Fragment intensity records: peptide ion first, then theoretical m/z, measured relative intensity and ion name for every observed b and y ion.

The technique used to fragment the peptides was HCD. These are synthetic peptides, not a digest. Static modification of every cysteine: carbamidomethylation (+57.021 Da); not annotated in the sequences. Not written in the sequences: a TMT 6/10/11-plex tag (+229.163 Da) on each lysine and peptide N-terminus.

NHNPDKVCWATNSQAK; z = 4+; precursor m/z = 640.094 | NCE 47
241.140 22 b2++
298.161 45 b3++
344.213 70 b1
346.688 4 b4++
376.276 95 y1
388.889 12 b6+++
404.201 11 b5++
421.912 6 b7+++
447.313 100 y2
475.255 3 b8+++
481.272 74 b2
575.371 19 y3
582.830 26 b6++
595.315 43 b3
632.364 13 b7++
662.403 19 y4
692.368 4 b4
712.379 13 b8++
776.446 11 y5
805.419 3 b9++
807.395 22 b5
840.938 1 b10++
877.494 6 y6
891.461 2 b11++

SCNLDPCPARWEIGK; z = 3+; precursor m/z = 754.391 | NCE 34
317.202 3 b1
376.276 4 y1
433.297 5 y2
477.233 1 b2
546.381 4 y3
591.276 3 b3
593.351 2 y8++
673.366 1 y9++
675.424 2 y4
704.360 3 b4
721.892 100 y10++
819.387 48 b5
861.503 3 y5
1076.470 1 b7

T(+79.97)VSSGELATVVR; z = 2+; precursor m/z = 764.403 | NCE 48
175.119 100 y1
274.187 19 y2
373.256 10 y3
411.184 12 b1
474.303 7 y4
545.341 6 y5
658.425 12 y6
741.338 2 b5
844.489 2 y8
870.381 6 b6
931.521 4 y9
1018.553 6 y10
1117.621 2 y11

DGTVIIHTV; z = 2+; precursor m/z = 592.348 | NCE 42
110.071 100 imm. H
219.134 4 y2
345.197 5 b1
356.193 5 y3
402.219 3 b2
503.266 35 b3
533.808 1 b8++
602.335 85 b4
715.419 63 b5
828.503 15 b6

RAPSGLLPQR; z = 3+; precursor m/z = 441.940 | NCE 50
175.119 100 y1
193.639 43 b1++
200.619 5 y3++
277.684 3 b3++
303.178 18 y2
321.200 6 b4++
349.711 45 b5++
386.271 16 b1
400.230 48 y3
406.253 12 b6++
457.308 4 b2
513.314 11 y4
626.398 6 y5
641.393 5 b4
698.415 26 b5
770.452 7 y7
811.499 8 b6
867.505 4 y8
938.542 2 y9

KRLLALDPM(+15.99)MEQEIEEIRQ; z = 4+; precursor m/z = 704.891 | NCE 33
147.076 7 y1
303.178 12 y2
416.262 14 y3
423.620 19 b7+++
455.971 17 b8+++
504.983 39 b9+++
522.770 1 y8++
545.304 12 y4
548.663 3 b10+++
577.413 3 b6++
591.677 12 b11+++
634.363 7 b12+++
634.926 100 b7++
674.347 33 y5
677.378 14 b13+++
683.453 6 b8++
715.072 2 b14+++
756.970 44 b9++
774.855 2 y12++
787.431 24 y6
822.491 12 b10++
887.012 17 b11++
916.473 19 y7
951.041 4 b12++
1015.563 6 b13++
1044.532 15 y8
1173.575 4 y9
1268.845 3 b7
1304.615 3 y10

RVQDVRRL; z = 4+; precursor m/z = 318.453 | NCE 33
132.102 1 y1
193.639 9 b1++
222.656 1 y3++
272.190 100 y4++
288.203 5 y2
307.203 15 b3++
364.716 40 b4++
386.271 1 b1
393.733 3 y6++
414.250 2 b5++
443.267 2 y7++
485.340 7 b2
613.398 3 b3

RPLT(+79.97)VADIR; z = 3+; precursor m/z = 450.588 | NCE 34
175.119 26 y1
193.639 2 b1++
288.203 100 y2
298.708 4 b3++
386.271 2 b1
403.230 1 y3
474.267 9 y4
531.781 9 b7++
573.336 4 y5

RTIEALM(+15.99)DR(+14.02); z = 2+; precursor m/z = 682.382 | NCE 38
189.135 100 y1
304.162 8 y2
365.226 4 b4++
386.271 14 b1
400.745 4 b5++
457.287 4 b6++
487.319 2 b2
530.805 1 b7++
588.318 4 b8++
729.446 12 b4
800.483 4 b5
913.567 4 b6
1175.629 6 b8

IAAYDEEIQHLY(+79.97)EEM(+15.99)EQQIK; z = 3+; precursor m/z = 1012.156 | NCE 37
343.254 28 b1
376.276 100 y1
414.291 28 b2
485.328 22 b3
489.360 39 y2
617.418 20 y3
648.392 15 b4
700.356 26 b10++
745.477 13 y4
756.898 15 b11++
763.419 40 b5
874.520 16 y5
878.413 20 b12++
892.461 30 b6
942.935 12 b13++
1021.504 82 b7
1134.588 33 b8
1262.647 42 b9